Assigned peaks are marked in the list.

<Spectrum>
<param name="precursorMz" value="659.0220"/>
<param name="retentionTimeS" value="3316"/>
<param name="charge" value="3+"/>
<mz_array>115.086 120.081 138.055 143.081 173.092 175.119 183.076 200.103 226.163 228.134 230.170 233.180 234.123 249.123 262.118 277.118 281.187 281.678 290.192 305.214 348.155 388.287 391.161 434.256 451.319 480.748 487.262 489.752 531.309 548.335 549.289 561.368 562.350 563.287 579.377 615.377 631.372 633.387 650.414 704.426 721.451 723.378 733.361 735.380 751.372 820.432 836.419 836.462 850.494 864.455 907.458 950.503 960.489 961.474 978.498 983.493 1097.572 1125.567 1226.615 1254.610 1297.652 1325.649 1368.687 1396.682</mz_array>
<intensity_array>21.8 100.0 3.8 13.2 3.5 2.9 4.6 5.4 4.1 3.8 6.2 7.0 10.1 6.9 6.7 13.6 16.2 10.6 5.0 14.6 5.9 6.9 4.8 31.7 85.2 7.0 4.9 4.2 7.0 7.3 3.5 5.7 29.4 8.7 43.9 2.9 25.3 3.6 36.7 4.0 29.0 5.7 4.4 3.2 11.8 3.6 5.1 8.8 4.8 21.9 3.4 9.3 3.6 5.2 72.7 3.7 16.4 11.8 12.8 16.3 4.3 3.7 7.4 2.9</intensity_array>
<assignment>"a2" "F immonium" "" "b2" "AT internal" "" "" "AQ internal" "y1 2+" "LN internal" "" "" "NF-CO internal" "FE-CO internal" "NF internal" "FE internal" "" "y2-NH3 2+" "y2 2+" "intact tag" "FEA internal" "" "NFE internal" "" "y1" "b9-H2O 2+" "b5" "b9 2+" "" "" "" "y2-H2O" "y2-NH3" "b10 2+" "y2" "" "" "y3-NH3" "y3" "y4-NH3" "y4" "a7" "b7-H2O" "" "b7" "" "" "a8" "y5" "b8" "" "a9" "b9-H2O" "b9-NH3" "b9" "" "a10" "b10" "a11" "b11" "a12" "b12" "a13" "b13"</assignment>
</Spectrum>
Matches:
1. AATSRYTLNFEAAQK(tmtpro) (99%)
PTMs: a TMTpro tag on K15
Calculated monoisotopic mass: 1974.0495 Da
Precursor mass error: -2.7 ppm
Explained intensity: 83%
Backbone bonds with an ion: 10 of 14
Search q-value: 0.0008
Organism: Homo sapiens
Observed mass: 1974.044 Da
Order not fixed by the main ion series: T3-R5, Y6-T7

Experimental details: The biological material was derived from Homo sapiens. Proteins were cut into peptides with trypsin. Setup: Orbitrap Exploris 480, HCD.